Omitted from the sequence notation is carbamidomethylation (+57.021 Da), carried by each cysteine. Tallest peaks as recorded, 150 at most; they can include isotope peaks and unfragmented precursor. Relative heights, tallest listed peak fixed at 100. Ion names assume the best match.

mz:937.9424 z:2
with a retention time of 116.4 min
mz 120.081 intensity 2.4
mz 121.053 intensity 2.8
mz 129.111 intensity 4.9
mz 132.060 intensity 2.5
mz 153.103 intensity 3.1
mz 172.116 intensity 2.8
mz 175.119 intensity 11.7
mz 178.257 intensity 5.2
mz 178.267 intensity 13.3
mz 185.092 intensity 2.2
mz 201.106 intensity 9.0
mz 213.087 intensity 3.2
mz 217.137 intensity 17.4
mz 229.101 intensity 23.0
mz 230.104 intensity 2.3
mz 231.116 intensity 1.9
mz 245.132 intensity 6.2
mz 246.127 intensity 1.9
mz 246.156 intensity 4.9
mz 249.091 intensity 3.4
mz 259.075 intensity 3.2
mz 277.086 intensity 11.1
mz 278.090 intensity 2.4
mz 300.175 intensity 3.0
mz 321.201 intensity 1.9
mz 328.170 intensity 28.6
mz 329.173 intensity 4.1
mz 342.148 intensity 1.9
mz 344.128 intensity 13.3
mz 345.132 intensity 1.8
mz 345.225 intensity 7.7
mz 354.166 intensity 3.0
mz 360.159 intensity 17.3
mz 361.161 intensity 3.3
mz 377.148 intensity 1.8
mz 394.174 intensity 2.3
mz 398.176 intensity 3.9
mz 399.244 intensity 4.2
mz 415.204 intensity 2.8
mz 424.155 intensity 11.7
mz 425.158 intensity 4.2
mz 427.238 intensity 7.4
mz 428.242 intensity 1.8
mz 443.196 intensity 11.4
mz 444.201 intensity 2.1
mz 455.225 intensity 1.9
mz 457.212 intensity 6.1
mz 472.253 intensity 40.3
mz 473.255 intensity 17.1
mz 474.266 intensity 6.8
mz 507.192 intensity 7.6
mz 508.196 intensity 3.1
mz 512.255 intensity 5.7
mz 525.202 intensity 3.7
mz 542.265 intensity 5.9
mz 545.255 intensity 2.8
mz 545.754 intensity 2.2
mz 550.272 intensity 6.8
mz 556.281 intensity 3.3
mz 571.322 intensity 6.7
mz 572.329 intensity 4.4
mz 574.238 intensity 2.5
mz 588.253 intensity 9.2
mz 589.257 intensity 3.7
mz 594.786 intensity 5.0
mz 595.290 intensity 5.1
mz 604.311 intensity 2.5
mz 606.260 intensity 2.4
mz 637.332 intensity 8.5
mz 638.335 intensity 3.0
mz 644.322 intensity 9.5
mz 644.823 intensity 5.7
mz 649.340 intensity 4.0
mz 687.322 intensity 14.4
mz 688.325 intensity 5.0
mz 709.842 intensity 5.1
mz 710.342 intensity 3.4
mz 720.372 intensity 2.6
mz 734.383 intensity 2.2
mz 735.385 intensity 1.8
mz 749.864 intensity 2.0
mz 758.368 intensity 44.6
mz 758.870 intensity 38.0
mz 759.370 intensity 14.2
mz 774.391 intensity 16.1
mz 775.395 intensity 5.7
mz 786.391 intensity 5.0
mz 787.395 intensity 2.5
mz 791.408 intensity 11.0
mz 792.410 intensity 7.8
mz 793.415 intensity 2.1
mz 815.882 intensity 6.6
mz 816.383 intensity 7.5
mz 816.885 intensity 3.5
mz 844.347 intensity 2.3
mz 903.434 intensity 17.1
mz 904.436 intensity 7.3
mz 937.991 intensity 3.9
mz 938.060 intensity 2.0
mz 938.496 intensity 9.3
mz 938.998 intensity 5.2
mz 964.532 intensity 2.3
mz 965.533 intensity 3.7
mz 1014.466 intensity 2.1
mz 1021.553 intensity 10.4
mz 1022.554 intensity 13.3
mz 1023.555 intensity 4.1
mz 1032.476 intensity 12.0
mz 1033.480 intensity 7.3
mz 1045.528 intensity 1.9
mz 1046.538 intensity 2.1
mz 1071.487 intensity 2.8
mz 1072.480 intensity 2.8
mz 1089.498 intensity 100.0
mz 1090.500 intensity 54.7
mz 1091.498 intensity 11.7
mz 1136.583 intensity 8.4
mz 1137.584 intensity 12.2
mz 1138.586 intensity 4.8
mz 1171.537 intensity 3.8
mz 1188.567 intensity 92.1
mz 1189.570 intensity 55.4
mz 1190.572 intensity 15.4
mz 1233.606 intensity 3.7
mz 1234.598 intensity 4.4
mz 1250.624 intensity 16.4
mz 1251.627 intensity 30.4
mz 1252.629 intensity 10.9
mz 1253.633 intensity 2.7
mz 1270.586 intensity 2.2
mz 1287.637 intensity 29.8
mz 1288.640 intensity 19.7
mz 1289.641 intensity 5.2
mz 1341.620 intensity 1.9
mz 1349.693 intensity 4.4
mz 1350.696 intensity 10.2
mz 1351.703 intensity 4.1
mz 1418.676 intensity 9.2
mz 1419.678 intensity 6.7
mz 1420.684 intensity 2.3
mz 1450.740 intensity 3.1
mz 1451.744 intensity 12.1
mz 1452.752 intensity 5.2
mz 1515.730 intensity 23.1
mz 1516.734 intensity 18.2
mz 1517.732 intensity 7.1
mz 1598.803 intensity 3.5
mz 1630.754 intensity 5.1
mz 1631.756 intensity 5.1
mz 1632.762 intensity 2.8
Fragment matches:
m/z 175.119: y1
m/z 185.092: internal-DP-CO
m/z 201.106: internal-PM-CO
m/z 213.087: internal-DP
m/z 217.137: a2
m/z 229.101: internal-PM
m/z 230.104: internal-PM isotope
m/z 231.116: internal-MV
m/z 245.132: b2
m/z 246.156: y2
m/z 328.170: internal-PMV
m/z 329.173: internal-PMV isotope
m/z 342.148: b3-H2O
m/z 344.128: internal-DPM
m/z 345.132: internal-DPM isotope
m/z 345.225: y3
m/z 360.159: b3
m/z 361.161: b3 isotope
m/z 427.238: internal-PMVV
m/z 428.242: internal-PMVV isotope
m/z 443.196: internal-DPMV
m/z 444.201: internal-DPMV isotope
m/z 457.212: b4
m/z 474.266: y4
m/z 545.255: y9++
m/z 545.754: y9++ isotope
m/z 588.253: b5
m/z 589.257: b5 isotope
m/z 594.786: y10++
m/z 595.290: y10++ isotope
m/z 637.332: y5
m/z 638.335: y5 isotope
m/z 644.322: y11++
m/z 644.823: y11++ isotope
m/z 687.322: b6
m/z 688.325: b6 isotope
m/z 709.842: y12++
m/z 710.342: y12++ isotope
m/z 758.368: y13++
m/z 758.870: y13++ isotope
m/z 759.370: y13++ 2nd isotope
m/z 774.391: y6
m/z 775.395: y6 isotope
m/z 786.391: b7
m/z 787.395: b7 isotope
m/z 815.882: y14++
m/z 816.383: y14++ isotope
m/z 816.885: y14++ 2nd isotope
m/z 903.434: y7
m/z 904.436: y7 isotope
m/z 1014.466: y8-H2O
m/z 1032.476: y8
m/z 1033.480: y8 isotope
m/z 1071.487: y9-H2O
m/z 1089.498: y9
m/z 1090.500: y9 isotope
m/z 1091.498: y9 2nd isotope
m/z 1171.537: y10-NH3
m/z 1188.567: y10
m/z 1189.570: y10 isotope
m/z 1190.572: y10 2nd isotope
m/z 1287.637: y11
m/z 1288.640: y11 isotope
m/z 1289.641: y11 2nd isotope
m/z 1418.676: y12
m/z 1419.678: y12 isotope
m/z 1420.684: y12 2nd isotope
m/z 1515.730: y13
m/z 1516.734: y13 isotope
m/z 1517.732: y13 2nd isotope
m/z 1630.754: y14
m/z 1631.756: y14 isotope
m/z 1632.762: y14 2nd isotope
Peptide: MLDPMVVGEEHYEVAR
Confidence: secure, 99%
Modifications: none
Molecular formula: C81H127N21O26S2
Precursor mass error: -0.0 ppm
Intensity explained: 68%
Bond coverage: 14 of 15
Source protein: ATP synthase subunit beta (atpD, Q2K3H0)
Position in protein: 356-371
Organism: Rhizobium etli

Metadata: Organism(s): Rhizobium etli CFN 42. Comparative proteomics of Rhizobium etli CFN42 grown free-living for 6 h in ammonium-succinate minimal medium versus bacteroids isolated from Phaseolus vulgaris nodules at 18 days post-inoculation. Protein profiles were used to identify condition-specific isoenzymes and to infer transcriptional regulatory networks for each state. Sample details: strain: CFN42; material: free-living cells; setting: free-living culture; time: 6 h growth; medium: minimal medium with ammonium chloride and succinate. The sample was digested using trypsin. Instrument used: LTQ. Fragmentation used: HCD.